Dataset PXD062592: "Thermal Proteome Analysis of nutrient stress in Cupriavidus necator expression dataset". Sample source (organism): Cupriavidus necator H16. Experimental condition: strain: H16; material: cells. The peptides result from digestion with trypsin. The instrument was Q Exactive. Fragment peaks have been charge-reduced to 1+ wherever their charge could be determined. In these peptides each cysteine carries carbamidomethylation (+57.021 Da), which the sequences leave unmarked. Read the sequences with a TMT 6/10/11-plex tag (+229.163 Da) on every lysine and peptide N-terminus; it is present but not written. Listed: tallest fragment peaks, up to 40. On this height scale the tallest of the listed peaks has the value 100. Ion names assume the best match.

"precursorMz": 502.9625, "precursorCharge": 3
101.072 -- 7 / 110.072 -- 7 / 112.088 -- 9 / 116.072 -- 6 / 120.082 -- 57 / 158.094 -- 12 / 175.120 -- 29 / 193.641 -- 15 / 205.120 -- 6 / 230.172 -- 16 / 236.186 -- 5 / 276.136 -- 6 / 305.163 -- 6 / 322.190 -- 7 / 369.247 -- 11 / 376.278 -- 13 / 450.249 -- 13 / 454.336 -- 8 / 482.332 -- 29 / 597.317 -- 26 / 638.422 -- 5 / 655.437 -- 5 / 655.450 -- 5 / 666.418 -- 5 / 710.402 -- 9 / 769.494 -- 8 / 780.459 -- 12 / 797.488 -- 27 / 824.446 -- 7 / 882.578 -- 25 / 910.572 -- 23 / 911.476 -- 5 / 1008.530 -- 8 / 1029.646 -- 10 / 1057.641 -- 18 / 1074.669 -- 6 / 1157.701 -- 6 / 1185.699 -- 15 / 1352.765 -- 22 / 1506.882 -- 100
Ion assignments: 101.072 -> imm. Q | 112.088 -> imm. R-NH3 | 120.082 -> imm. F | 158.094 -> y1-NH3 | 175.120 -> y1 | 193.641 -> b1(2+) | 230.172 -> intact tag | 276.136 -> internal FQ | 305.163 -> y2-NH3 | 322.190 -> y2 | 450.249 -> y3 | 482.332 -> b2-NH3 | 597.317 -> y4 | 666.418 -> b4-NH3 | 710.402 -> y5 | 769.494 -> a5 | 780.459 -> b5-NH3 | 797.488 -> b5 | 824.446 -> y6 | 882.578 -> a6 | 910.572 -> b6 | 911.476 -> y7 | 1008.530 -> y8 | 1029.646 -> a7 | 1057.641 -> b7 | 1157.701 -> a8 | 1185.699 -> b8 | 1506.882 -> precursor
Best hit: RLPSNLFQFR (0.99)
Modifications: only the fixed ones
Precursor error: -0.9 ppm
Intensity explained: 84%
From protein: Isocitrate lyase (iclA, Q0K9L3)
Taxon: Cupriavidus necator
Observed mass: 1505.866 Da
Residues whose order the peaks leave open: none